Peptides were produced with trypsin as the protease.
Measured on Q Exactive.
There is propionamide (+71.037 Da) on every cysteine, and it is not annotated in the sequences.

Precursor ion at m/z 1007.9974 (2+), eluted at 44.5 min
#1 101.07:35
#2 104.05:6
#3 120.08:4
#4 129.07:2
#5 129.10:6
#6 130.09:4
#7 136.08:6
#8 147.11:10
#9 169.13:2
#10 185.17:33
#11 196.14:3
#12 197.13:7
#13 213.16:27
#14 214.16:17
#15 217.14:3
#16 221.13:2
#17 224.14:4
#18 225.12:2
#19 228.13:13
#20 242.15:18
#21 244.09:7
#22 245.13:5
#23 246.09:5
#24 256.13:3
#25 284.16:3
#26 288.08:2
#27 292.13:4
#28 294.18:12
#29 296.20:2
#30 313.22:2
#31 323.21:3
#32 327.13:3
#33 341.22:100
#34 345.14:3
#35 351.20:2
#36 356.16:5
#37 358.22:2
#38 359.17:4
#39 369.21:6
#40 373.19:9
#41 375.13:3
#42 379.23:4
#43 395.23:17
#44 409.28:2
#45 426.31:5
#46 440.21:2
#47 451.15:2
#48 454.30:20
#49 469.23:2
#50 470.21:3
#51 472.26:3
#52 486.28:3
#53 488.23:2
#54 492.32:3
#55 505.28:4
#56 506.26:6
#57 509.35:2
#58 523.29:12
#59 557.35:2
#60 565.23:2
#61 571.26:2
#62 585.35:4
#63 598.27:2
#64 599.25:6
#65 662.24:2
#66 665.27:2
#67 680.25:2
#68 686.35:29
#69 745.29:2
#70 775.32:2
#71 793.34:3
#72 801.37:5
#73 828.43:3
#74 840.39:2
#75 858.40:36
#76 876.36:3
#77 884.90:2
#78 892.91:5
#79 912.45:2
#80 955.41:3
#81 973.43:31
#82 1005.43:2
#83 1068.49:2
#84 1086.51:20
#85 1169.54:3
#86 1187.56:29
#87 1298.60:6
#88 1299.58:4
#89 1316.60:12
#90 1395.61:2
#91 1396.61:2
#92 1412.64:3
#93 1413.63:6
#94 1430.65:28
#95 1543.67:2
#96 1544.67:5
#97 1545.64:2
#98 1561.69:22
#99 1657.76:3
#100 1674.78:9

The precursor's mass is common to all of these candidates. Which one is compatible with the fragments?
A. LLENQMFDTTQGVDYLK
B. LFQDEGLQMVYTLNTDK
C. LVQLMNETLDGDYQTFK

C. In terms of matched b and y ions, the counts are 1 for A, 1 for B and 19 for C.

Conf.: 99%
Explained peaks:
| m/z | ion |
|---|---|
| 147.11 | y1 |
| 294.18 | y2 |
| 395.23 | y3 |
| 523.29 | y4 |
| 686.35 | y5 |
| 801.37 | y6 |
| 858.40 | y7 |
| 973.43 | y8 |
| 1086.51 | y9 |
| 1187.56 | y10 |
| 1316.60 | y11 |
| 1430.65 | y12 |
| 1561.69 | y13 |
| 1674.78 | y14 |
| 213.16 | b2 |
| 341.22 | b3 |
| 454.30 | b4 |
| 585.35 | b5 |
| 828.43 | b7 |
| 129.10 | y1-H2O |
| 130.09 | y1-NH3 |
| 505.28 | y4-H2O |
| 506.26 | y4-NH3 |
| 840.39 | y7-H2O |
| 955.41 | y8-H2O |
| 1068.49 | y9-H2O |
| 1169.54 | y10-H2O |
| 1298.60 | y11-H2O |
| 1299.58 | y11-NH3 |
| 1412.64 | y12-H2O |
| 1413.63 | y12-NH3 |
| 1543.67 | y13-H2O |
| 1544.67 | y13-NH3 |
| 892.91 | y15-H2O++ |
| 323.21 | b3-H2O |
| 912.45 | b8-NH3 |
| 185.17 | a2 |
| 313.22 | a3 |
| 426.31 | a4 |
| 557.35 | a5 |
| 214.16 | internal QL-CO |
| 217.14 | internal LM-CO |
| 228.13 | internal VQ |
| 242.15 | internal QL |
| 244.09 | internal NE |
| 245.13 | internal LM |
| 246.09 | internal MN |
| 288.08 | internal DGD |
| 292.13 | internal YQ |
| 327.13 | internal NET-H2O |
| 345.14 | internal NET |
| 359.17 | internal LMN |
| 373.19 | internal QLM |
| 375.13 | internal MNE |
| 451.15 | internal DGDY |
| 472.26 | internal VQLM |
| 101.07 | Imm-Q |
| 104.05 | Imm-M |
| 120.08 | Imm-F |
| 136.08 | Imm-Y |